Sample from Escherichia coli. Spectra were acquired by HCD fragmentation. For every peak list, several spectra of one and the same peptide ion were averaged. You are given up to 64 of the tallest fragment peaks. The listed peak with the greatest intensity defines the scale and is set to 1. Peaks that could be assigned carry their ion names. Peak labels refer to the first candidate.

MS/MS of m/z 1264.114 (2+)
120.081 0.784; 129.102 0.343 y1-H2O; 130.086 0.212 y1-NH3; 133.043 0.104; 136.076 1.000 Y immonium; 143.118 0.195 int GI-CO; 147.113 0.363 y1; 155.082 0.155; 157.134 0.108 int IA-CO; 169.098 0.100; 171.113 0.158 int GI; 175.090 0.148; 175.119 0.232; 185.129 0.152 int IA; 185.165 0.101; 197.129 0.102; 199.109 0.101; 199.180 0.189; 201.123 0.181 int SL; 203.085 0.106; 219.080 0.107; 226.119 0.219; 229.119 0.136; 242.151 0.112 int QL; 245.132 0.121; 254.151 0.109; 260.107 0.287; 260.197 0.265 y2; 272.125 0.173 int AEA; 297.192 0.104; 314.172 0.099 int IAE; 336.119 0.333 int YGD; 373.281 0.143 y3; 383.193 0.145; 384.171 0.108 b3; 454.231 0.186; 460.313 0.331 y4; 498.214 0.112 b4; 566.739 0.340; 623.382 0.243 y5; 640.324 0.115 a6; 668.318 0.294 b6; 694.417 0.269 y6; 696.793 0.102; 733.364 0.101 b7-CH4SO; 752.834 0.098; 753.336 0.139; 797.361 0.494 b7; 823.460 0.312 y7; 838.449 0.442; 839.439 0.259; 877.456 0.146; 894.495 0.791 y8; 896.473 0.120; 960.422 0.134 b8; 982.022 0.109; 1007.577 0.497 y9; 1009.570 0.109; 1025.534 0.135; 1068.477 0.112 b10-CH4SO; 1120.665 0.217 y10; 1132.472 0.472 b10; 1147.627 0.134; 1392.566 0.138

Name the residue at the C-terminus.
Lysine, K.

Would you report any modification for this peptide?
Yes. Present: oxidation on M1 and oxidation on M11.

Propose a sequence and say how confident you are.
M(ox)VHNGIEYGDM(ox)QLIAEAYSLLK [99%]

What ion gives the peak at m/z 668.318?
The signal at m/z 668.318 is annotated b6: the first 6 residues (MVHNGI), charge 1+.

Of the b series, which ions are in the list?
b3, b4, b6, b7, b8 and b10.

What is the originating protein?
6-phosphogluconate dehydrogenase, decarboxylating (gnd, P00350), residues 184 to 205.